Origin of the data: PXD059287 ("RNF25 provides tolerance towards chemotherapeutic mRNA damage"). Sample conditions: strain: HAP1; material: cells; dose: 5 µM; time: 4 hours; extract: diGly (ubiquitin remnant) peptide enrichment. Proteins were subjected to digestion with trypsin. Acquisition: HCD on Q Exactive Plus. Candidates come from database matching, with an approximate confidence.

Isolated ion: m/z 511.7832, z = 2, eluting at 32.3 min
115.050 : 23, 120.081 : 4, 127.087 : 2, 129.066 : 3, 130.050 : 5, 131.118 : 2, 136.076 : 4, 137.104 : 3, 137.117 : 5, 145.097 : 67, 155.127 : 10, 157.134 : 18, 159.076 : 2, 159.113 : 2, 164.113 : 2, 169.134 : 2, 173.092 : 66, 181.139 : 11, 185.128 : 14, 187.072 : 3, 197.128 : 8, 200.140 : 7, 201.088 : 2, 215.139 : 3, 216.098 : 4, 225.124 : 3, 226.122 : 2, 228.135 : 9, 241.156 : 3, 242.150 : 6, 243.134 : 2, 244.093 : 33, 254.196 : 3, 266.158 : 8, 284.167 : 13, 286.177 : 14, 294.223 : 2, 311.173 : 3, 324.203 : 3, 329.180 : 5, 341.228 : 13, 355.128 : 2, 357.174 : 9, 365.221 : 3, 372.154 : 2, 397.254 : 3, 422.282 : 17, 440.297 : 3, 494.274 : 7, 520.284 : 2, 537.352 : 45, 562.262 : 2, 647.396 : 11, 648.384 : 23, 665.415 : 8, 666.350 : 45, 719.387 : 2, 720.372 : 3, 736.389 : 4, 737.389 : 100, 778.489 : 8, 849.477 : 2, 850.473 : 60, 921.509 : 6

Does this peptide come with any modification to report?
Yes, specifically a heavy SILAC label on R9.

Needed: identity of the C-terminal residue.
It is arginine (R).

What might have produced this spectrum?
#1 TALAEDQLR[Label:13C(6)]: 99%

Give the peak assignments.
737.389 is y6; 145.097 is a2; 173.092 is b2; 850.473 is y7; 666.350 is y5; 244.093 is internal DQ; 157.134 is internal AL-CO; 422.282 is y3; 185.128 is internal AL; 286.177 is b3; 181.139 is y1; 357.174 is internal DQL; 242.150 is internal QL; 921.509 is y8; 216.098 is internal DQ-CO; 201.088 is internal AE; 520.284 is y4-NH3; 294.223 is y2; 164.113 is y1-NH3

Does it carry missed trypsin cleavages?
No missed cleavages.

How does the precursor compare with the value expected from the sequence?
+1.9 ppm, based on a calculated m/z of 511.7823.

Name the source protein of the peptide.
GRIP and coiled-coil domain-containing protein 1 (GCC1, Q96CN9), residues 345 to 353.

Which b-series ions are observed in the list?
b2 and b3.